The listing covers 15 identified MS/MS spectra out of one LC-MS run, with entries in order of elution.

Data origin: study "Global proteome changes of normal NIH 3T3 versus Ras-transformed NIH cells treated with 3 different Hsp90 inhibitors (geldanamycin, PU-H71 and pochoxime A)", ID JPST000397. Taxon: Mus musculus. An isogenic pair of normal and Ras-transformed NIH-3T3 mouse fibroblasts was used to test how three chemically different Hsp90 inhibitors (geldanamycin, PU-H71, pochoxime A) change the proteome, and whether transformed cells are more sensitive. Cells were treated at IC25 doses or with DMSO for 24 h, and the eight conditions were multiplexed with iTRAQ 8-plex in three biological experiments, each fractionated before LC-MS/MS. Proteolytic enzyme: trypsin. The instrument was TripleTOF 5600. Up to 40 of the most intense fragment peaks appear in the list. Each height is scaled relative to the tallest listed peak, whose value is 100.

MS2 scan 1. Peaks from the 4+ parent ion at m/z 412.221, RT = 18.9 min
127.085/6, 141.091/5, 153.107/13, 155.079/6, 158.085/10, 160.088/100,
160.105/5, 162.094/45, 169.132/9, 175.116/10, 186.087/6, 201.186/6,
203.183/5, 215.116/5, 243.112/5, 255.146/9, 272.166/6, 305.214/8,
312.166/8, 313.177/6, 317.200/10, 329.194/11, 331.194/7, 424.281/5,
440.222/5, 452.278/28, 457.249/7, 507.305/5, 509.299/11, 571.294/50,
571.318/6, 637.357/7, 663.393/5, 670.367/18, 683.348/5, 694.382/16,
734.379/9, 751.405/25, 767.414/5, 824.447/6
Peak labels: 175.116: y1, 329.194: y3, 457.249: y4, 571.294: y6, 670.367: y7, 767.414: y8, 824.447: y9, 452.278: b1, 509.299: b2, 637.357: b3, 694.382: b4, 751.405: b5, 255.146: y2-NH3, 312.166: y3-NH3, 440.222: y4-NH3, 734.379: b5-NH3, 424.281: a1, 127.085: int(GP-CO), 155.079: int(GP), 186.087: int(GQ), 305.214: tag ion
Proposed peptides:
1) [iTRAQ8plex]-FGQGGAGPVGGQGPR	firm
Intensity explained: 50%; Organism: Mus musculus

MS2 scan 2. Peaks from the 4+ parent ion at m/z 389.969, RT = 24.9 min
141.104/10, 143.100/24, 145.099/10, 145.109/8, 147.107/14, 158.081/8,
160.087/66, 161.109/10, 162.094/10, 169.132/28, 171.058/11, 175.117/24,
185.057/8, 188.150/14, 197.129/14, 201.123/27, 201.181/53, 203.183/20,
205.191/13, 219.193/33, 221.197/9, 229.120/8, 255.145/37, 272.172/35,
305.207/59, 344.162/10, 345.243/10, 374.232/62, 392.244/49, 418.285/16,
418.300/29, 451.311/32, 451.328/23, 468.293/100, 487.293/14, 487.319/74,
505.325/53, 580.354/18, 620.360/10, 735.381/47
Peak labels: 451.311: y1, 580.354: y2, 392.244: b1, 505.325: b2, 620.360: b3, 735.381: b4, 487.319: b2-H2O
Proposed peptides:
1) [iTRAQ8plex]-SIDDLEEK[iTRAQ8plex]	firm
Intensity explained: 26%

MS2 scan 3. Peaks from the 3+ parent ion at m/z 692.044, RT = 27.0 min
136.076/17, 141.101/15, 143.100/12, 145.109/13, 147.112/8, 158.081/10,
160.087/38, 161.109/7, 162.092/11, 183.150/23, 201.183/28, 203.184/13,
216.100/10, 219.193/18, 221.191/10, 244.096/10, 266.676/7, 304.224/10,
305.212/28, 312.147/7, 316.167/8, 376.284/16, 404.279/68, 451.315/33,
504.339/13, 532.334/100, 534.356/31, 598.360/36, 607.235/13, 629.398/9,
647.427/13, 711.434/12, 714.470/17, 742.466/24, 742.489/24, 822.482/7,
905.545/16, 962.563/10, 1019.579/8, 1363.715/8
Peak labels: 451.315: y1, 598.360: y2, 711.434: y3, 404.279: b1, 532.334: b2, 629.398: b3, 742.466: b4, 905.545: b5, 962.563: b6, 1019.579: b7, 1363.715: b10, 534.356: y2-CH4SO, 822.482: y4-H2O, 376.284: a1, 504.339: a2, 136.076: immonium Y, 305.212: tag ion
Proposed peptides:
1) [iTRAQ8plex]-VQPIYGGTNEIM[Oxidation]K[iTRAQ8plex]	good
Intensity explained: 57%; Organism: Mus musculus

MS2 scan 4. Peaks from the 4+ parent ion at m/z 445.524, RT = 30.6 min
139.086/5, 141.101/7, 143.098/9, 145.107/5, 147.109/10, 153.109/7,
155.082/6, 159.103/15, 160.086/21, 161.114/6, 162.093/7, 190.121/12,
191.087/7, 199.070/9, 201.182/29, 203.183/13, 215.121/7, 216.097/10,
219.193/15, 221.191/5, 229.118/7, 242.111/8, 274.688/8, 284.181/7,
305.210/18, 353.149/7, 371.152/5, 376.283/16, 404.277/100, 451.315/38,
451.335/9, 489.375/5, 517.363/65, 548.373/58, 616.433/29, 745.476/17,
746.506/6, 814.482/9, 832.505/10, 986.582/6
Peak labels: 451.315: y1, 548.373: y2, 274.688: y2^2+, 404.277: b1, 517.363: b2, 616.433: b3, 745.476: b4, 832.505: b5, 814.482: b5-H2O, 986.582: b7-H2O, 376.283: a1, 489.375: a2, 216.097: int(TN), 229.118: int(VE), 305.210: tag ion
Proposed peptides:
1) [iTRAQ8plex]-VIVESATNIPK[iTRAQ8plex]	firm
Intensity explained: 62%; Organism: Mus musculus

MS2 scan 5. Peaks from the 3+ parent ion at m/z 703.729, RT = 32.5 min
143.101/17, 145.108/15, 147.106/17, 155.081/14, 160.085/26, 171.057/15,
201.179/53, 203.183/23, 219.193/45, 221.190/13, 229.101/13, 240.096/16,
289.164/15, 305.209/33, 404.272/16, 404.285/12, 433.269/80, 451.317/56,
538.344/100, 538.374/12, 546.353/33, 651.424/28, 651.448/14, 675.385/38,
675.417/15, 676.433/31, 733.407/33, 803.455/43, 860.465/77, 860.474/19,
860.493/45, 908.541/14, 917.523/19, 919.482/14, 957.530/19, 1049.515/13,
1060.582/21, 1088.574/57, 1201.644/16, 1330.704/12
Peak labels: 451.317: y1, 538.344: y2, 651.424: y3, 908.541: y5, 433.269: b1, 546.353: b2, 675.385: b3, 803.455: b4, 860.474: b5, 957.530: b6, 1088.574: b7, 1201.644: b8, 1330.704: b9, 155.081: int(GP), 229.101: int(PM), 305.209: tag ion
Proposed peptides:
1) [iTRAQ8plex]-QLEQGPMIEQLSK[iTRAQ8plex]	firm
Intensity explained: 50%; Organism: Mus musculus

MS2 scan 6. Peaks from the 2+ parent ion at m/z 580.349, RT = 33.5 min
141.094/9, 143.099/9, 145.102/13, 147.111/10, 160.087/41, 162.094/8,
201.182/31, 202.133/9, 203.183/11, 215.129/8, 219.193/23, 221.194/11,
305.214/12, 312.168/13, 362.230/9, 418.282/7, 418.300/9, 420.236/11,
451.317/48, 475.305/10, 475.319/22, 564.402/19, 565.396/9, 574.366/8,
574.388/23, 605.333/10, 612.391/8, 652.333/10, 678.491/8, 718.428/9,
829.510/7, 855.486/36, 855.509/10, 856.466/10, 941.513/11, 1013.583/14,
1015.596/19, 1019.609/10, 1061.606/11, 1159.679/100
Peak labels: 612.391: y6, 362.230: b1, 605.333: b3, 718.428: b4, 312.168: y3-NH3, 305.214: tag ion
Proposed peptides:
1) [iTRAQ8plex]-GWGLLGPR	good
Intensity explained: 9%

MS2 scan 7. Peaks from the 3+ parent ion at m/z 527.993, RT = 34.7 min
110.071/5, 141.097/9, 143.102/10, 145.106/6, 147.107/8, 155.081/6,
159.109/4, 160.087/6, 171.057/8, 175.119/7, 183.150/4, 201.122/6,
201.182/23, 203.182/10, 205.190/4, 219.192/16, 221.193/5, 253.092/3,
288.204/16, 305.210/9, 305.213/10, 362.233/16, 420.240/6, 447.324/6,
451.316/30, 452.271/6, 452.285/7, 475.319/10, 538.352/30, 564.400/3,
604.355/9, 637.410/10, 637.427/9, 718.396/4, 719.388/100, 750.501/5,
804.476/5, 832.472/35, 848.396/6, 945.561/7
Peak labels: 451.316: y1, 538.352: y2, 637.410: y3, 750.501: y4, 362.233: b1, 475.319: b2, 604.355: b3, 719.388: b4, 832.472: b5, 945.561: b6, 447.324: a2, 804.476: a5, 305.213: tag ion
Proposed peptides:
1) [iTRAQ8plex]-GIEDIIVSK[iTRAQ8plex]	firm
Intensity explained: 57%; Organism: Mus musculus

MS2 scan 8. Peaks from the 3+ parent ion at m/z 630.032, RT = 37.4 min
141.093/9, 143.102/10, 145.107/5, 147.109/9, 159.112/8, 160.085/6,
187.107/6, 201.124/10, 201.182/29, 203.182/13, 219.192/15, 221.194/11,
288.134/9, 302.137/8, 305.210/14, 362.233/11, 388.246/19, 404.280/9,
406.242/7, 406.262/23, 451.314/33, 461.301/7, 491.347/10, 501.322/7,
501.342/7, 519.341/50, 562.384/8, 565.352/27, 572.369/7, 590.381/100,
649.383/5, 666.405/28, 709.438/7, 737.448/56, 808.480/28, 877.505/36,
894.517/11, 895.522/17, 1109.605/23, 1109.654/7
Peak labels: 451.314: y1, 565.352: y2, 666.405: y3, 894.517: y5, 406.262: b1, 519.341: b2, 590.381: b3, 737.448: b4, 808.480: b5, 895.522: b6, 1109.605: b8, 649.383: y3-NH3, 501.342: b2-H2O, 572.369: b3-H2O, 877.505: b6-H2O, 491.347: a2, 562.384: a3, 159.112: int(SV-CO), 187.107: int(SV), 305.210: tag ion
Proposed peptides:
1) [iTRAQ8plex]-TLAFASVDLTNK[iTRAQ8plex]	firm
Intensity explained: 70%; Organism: Mus musculus

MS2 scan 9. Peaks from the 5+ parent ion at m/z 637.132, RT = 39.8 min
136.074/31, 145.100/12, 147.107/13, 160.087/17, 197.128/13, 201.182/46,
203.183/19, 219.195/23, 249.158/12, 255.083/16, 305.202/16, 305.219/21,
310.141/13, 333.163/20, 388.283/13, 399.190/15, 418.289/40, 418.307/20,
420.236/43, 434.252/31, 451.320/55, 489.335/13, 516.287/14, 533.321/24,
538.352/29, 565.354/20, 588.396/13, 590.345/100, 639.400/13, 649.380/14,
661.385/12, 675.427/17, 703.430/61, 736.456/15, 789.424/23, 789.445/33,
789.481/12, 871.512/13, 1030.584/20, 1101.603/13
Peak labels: 451.320: y1, 538.352: y2, 639.400: y3, 736.456: y4, 420.236: b1, 533.321: b2, 590.345: b3, 703.430: b4, 1030.584: b7, 1101.603: b8, 399.190: int(PTEA), 136.074: immonium Y
Proposed peptides:
1) [iTRAQ8plex]-DLGLPTEAYISVEEVHDDGTPTSK[iTRAQ8plex]	good
Intensity explained: 44%; Organism: Mus musculus

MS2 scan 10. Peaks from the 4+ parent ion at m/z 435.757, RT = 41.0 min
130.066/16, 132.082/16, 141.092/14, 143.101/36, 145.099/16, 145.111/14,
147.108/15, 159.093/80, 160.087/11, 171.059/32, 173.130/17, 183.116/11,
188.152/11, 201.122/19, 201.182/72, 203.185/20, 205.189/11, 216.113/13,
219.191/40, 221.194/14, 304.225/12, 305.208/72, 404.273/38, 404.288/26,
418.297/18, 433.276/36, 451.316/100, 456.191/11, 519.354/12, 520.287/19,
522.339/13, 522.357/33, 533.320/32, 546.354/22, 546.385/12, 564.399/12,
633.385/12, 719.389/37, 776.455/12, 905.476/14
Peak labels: 451.316: y1, 522.357: y2, 404.288: b1, 533.320: b2, 719.389: b4, 905.476: b5, 159.093: immonium W
Proposed peptides:
1) [iTRAQ8plex]-VEEGWLSLAK[iTRAQ8plex]	firm
Intensity explained: 32%; Organism: Mus musculus

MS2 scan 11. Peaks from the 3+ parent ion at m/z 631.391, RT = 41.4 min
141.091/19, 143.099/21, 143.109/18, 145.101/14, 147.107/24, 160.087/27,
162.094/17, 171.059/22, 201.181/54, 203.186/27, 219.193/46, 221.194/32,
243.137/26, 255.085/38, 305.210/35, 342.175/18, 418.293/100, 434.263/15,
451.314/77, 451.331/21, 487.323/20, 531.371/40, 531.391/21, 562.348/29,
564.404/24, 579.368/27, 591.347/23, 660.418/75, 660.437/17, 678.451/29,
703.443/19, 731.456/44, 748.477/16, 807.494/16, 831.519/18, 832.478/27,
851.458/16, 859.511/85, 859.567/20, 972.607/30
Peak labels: 451.314: y1, 579.368: y2, 678.451: y3, 807.494: y4, 418.293: b1, 531.371: b2, 660.418: b3, 731.456: b4, 859.511: b5, 972.607: b6, 562.348: y2-NH3, 831.519: a5, 305.210: tag ion
Proposed peptides:
1) [iTRAQ8plex]-LLEAQILEVQK[iTRAQ8plex]	firm
Intensity explained: 49%; Organism: Mus musculus

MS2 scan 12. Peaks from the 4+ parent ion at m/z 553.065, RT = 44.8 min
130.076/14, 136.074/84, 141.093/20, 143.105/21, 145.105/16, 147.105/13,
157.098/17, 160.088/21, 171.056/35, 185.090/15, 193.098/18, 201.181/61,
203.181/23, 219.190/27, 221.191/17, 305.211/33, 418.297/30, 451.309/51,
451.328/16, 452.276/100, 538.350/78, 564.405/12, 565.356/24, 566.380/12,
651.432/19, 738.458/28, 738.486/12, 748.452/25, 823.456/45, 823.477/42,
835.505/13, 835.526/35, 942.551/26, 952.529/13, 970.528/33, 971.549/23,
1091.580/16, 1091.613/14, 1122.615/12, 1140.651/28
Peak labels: 538.350: y2, 651.432: y3, 738.458: y4, 835.526: y5, 452.276: b1, 565.356: b2, 823.456: b6, 970.528: b7, 1140.651: b9, 952.529: b7-H2O, 1122.615: b9-H2O, 157.098: int(PS-CO), 185.090: int(PS), 136.074: immonium Y, 305.211: tag ion
Proposed peptides:
1) [iTRAQ8plex]-FLGSGGFIGYAPSLSK[iTRAQ8plex]	firm
Intensity explained: 49%

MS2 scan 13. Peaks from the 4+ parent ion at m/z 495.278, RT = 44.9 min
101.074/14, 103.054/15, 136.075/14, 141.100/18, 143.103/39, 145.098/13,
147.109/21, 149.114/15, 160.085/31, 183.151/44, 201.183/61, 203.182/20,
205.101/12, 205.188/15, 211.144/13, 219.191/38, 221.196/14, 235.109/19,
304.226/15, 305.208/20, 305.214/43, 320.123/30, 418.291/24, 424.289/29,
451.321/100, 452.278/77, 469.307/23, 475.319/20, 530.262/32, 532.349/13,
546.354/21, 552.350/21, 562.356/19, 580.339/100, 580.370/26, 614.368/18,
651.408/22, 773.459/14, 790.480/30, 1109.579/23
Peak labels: 451.321: y1, 580.370: y2, 651.408: y3, 452.278: b1, 580.339: b2, 790.480: b4, 1109.579: b7, 562.356: y2-H2O, 773.459: b4-NH3, 424.289: a1, 552.350: a2, 183.151: int(PL-CO), 211.144: int(PL), 320.123: int(FGD), 530.262: int(PLFGD), 305.214: tag ion
Proposed peptides:
1) [iTRAQ8plex]-FQPLFGDFAAEK[iTRAQ8plex]	firm
Intensity explained: 55%; Organism: Mus musculus

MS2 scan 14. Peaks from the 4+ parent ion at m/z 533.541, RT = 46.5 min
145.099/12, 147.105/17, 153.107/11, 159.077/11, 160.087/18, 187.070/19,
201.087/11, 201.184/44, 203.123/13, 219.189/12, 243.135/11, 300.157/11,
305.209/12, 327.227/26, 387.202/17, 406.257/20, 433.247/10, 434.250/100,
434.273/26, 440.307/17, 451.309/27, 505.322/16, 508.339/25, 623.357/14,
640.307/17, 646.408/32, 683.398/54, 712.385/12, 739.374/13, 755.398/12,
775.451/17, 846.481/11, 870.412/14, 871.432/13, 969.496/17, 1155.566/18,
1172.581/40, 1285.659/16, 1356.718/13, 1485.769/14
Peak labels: 387.202: y3, 1172.581: y10, 1285.659: y11, 1356.718: y12, 1485.769: y13, 434.250: b1, 646.408: b3, 775.451: b4, 846.481: b5, 640.307: y5-NH3, 739.374: y6-NH3, 870.412: y7-NH3, 969.496: y8-NH3, 1155.566: y10-NH3, 406.257: a1, 505.322: a2, 159.077: int(GE-CO), 187.070: int(GE), 201.087: int(EA), 243.135: int(LE), 300.157: int(LGE)
Proposed peptides:
1) [iTRAQ8plex]-EVLEALGEVMVNRPRD	good
Intensity explained: 54%; Organism: Mus musculus

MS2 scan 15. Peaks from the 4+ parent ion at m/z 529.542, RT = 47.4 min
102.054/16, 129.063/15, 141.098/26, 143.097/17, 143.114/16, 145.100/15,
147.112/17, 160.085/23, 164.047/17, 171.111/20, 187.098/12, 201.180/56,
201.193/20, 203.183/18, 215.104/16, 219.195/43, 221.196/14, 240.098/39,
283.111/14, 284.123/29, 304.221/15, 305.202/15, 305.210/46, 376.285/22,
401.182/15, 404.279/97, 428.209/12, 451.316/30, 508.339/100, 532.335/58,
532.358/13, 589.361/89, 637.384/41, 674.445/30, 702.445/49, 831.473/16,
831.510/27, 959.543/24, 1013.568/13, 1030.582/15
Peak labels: 451.316: y1, 508.339: y2, 637.384: y3, 404.279: b1, 532.335: b2, 589.361: b3, 702.445: b4, 831.473: b5, 959.543: b6, 1030.582: b7, 1013.568: b7-NH3, 376.285: a1, 674.445: a4, 171.111: int(GL), 215.104: int(VD), 102.054: immonium E, 305.210: tag ion
Proposed peptides:
1) [iTRAQ8plex]-VQGLEQAVDSFEGK[iTRAQ8plex]	firm
Intensity explained: 58%; Organism: Mus musculus